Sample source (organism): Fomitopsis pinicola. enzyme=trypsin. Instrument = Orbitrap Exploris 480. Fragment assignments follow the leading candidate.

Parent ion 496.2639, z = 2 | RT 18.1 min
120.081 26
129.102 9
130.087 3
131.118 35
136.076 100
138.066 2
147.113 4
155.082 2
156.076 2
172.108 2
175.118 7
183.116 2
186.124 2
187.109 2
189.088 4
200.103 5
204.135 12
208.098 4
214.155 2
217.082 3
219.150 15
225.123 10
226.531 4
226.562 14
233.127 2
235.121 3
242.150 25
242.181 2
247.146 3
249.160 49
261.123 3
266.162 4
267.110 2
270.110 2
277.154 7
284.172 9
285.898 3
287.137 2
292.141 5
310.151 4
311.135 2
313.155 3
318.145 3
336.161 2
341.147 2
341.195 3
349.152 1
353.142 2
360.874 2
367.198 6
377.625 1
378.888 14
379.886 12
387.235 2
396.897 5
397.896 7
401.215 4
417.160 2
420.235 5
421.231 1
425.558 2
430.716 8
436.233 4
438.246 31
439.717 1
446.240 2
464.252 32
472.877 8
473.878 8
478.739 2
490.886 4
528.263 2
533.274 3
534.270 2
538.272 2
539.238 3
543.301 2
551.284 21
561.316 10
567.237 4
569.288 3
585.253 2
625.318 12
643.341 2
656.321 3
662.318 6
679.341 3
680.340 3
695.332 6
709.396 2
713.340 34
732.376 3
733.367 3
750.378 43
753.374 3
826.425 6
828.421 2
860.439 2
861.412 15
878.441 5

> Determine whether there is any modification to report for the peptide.
None.

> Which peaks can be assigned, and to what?
y1 (147.113), y2 (204.135), y3 (367.198), y4 (464.252), y5 (551.284), y6 (679.341), y7 (750.378), y8 (878.441), y8++ (439.717), b2 (242.150), y1-H2O (129.102), y1-NH3 (130.087), y2-H2O (186.124), y2-NH3 (187.109), y4-H2O (446.240), y5-H2O (533.274), y6-NH3 (662.318), y7-H2O (732.376), y8-NH3 (861.412), y8-H2O++ (430.716), b2-NH3 (225.123), a2 (214.155), int(AQS) (287.137), int(PYG) (318.145), immonium Y (136.076)

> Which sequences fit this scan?
LQAQSPYGK (0.99)
Looks chimeric with: YLGSMPGHK, 2+, precursor 495.25. Ions: b2 (277.154), y2 (284.172), y3 (341.195), y4 (438.246), y5 (569.288), y6 (656.321), y7 (713.340), y8 (826.425)